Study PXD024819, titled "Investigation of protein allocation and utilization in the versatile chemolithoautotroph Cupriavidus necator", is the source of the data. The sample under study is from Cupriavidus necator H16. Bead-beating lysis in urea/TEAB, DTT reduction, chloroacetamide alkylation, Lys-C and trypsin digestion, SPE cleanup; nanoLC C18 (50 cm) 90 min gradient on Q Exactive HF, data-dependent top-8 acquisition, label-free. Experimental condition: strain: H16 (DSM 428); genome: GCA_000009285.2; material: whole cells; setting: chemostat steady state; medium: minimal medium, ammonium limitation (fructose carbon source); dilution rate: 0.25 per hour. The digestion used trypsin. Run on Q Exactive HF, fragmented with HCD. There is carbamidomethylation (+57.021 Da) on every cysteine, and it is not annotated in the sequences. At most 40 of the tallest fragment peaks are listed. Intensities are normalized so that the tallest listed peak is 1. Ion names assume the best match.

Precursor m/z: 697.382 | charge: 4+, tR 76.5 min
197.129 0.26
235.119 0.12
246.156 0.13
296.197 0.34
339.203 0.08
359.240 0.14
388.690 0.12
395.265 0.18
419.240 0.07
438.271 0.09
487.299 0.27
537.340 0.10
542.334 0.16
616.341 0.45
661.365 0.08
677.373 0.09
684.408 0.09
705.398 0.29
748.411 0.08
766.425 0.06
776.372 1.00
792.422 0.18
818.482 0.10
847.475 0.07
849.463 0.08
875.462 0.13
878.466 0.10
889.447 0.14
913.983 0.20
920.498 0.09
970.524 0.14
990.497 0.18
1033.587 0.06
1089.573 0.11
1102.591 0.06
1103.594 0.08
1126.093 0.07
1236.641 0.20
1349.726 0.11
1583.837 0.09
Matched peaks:
246.156,y2 +AR
359.240,y3 +L
487.299,y4 +Q
616.341,y5 +E
776.372,y6 +C
388.690,y6^2
990.497,y8 +TI
1089.573,y9 +V
1236.641,y10 +F
1349.726,y11 +L
1583.837,y13 +PH
792.422,y13^2
878.466,y15^2 +TA
913.983,y16^2 +A
970.524,y17^2 +L
339.203,b4
438.271,b5 +V
537.340,b6 +V
684.408,b7 +F
847.475,b8 +Y
197.129,int PV
235.119,int PH
296.197,int PVV
395.265,int PVVV
419.240,int APHL
542.334,int PVVVF
705.398,int PVVVFY
Peptide candidates:
* AAPVVVFYLATAPHLFVTICEQLAR - 99%
Monoisotopic mass: 2785.4989 Da
Bonds covered: 17 of 24
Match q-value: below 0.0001
Protein match: Glucose-6-phosphate 1-dehydrogenase (zwf2, Q0K136)
Protein positions: 118-142
Species: Cupriavidus necator